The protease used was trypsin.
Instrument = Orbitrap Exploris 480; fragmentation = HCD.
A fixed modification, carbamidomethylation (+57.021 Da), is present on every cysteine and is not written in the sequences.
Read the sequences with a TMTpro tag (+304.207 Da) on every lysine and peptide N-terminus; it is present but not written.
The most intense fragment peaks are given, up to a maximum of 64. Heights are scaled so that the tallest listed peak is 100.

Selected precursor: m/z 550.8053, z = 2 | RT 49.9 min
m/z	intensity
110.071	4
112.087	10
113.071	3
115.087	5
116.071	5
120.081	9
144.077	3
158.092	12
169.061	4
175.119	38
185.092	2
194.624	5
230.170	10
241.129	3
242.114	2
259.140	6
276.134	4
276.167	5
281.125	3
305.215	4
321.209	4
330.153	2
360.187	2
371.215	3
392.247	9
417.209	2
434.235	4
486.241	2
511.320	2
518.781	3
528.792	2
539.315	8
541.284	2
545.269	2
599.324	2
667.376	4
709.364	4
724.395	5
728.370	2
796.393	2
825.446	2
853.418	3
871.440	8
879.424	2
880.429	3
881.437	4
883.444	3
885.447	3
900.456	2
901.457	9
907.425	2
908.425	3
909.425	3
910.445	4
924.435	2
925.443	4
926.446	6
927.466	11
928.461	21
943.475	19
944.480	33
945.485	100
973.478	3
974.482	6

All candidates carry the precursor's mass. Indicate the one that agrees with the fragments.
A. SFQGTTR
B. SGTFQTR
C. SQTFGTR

Option A. Matching b and y ions: 9 for A, 5 for B and 5 for C.

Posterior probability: 0.99
Fragment ions:
m/z 112.087: imm. R-NH3
m/z 120.081: imm. F
m/z 158.092: y1-NH3
m/z 175.119: y1
m/z 259.140: y2-NH3
m/z 276.167: y2
m/z 305.215: tag ion
m/z 360.187: y3-NH3
m/z 392.247: b1
m/z 417.209: y4-NH3
m/z 434.235: y4
m/z 511.320: a2
m/z 539.315: b2
m/z 545.269: y5-NH3
m/z 667.376: b3
m/z 709.364: y6
m/z 724.395: b4
m/z 825.446: b5